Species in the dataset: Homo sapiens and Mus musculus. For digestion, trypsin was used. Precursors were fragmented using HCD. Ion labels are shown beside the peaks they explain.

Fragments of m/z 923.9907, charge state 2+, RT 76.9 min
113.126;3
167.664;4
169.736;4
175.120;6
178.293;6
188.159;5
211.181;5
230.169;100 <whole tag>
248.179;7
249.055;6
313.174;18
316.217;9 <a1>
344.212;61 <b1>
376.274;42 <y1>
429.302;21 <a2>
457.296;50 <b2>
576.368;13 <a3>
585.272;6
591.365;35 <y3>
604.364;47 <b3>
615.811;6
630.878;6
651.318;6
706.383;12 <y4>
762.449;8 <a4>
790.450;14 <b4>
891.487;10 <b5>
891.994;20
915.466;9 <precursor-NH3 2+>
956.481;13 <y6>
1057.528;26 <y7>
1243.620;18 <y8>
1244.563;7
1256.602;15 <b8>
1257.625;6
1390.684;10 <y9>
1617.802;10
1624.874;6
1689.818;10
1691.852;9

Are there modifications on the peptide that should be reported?
The answer is yes: a TMT 6/10/11-plex tag on the N-terminus and a TMT 6/10/11-plex tag on K11.

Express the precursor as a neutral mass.
It is 1845.967 Da, since (m/z − 1.00728) × 2 gives that value.

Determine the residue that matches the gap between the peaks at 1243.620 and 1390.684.
The match is phenylalanine (F): gap 147.064, residue mass 147.068.

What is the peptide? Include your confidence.
- (tmt)-NLFWTSYDTNK(tmt)	99%

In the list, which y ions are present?
y1, y3, y4, y6, y7, y8 and y9.

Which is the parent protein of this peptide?
Prolow-density lipoprotein receptor-related protein 1 (LRP1, Q07954, Homo sapiens), residues 1671 to 1681 (shared; other genes: 1).

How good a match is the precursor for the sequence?
The calculated value is m/z 923.9906, and the resulting error is +0.1 ppm.